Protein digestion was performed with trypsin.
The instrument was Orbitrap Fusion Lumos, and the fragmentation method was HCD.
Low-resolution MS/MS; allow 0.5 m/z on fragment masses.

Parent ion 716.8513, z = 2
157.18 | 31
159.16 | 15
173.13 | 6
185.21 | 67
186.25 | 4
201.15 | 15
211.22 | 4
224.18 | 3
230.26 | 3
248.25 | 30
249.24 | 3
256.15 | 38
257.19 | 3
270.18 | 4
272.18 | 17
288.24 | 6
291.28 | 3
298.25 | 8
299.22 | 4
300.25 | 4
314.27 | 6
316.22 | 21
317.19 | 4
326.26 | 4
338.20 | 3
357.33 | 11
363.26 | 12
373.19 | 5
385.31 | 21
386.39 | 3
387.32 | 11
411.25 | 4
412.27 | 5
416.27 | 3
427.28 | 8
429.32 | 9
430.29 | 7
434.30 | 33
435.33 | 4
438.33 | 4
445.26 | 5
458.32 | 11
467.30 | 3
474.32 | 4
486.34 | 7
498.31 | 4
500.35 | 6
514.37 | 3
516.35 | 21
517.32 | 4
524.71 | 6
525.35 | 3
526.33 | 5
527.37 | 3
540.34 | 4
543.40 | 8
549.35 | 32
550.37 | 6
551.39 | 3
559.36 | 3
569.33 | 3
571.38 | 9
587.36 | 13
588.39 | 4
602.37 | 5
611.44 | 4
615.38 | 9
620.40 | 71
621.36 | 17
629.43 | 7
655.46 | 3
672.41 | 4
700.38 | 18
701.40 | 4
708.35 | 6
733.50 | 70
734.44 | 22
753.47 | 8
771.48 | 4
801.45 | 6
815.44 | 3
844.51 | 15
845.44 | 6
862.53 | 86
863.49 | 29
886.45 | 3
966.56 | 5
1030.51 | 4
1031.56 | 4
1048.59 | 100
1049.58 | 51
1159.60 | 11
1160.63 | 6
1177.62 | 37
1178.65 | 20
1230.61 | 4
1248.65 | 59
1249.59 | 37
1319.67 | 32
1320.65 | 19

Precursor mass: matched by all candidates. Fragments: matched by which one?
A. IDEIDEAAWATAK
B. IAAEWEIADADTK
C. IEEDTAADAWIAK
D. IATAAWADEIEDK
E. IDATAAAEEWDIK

B fits best. Matches among the b and y ions: 2 for A, 17 for B, 5 for C, 4 for D and 6 for E.

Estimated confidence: confident
Assignments: a2 = 157.18, immonium W = 159.16, b2 = 185.21, y2-H2O = 230.26, y2 = 248.25, b3 = 256.15, a4 = 357.33, y3 = 363.26, b4 = 385.31, b4 isotope = 386.39, y4-H2O = 416.27, y4 = 434.30, y4 isotope = 435.33, a5 = 543.40, y5 = 549.35, y5 isotope = 550.37, b5 = 571.38, y6-H2O = 602.37, y6 = 620.40, y6 isotope = 621.36, a6 = 672.41, b6 = 700.38, b6 isotope = 701.40, y7 = 733.50, y7 isotope = 734.44, y8-H2O = 844.51, y8 = 862.53, y8 isotope = 863.49, y9-H2O = 1030.51, y9 = 1048.59, y9 isotope = 1049.58, y10-H2O = 1159.60, y10 = 1177.62, y10 isotope = 1178.65, y11-H2O = 1230.61, y11 = 1248.65, y11 isotope = 1249.59, y12 = 1319.67, y12 isotope = 1320.65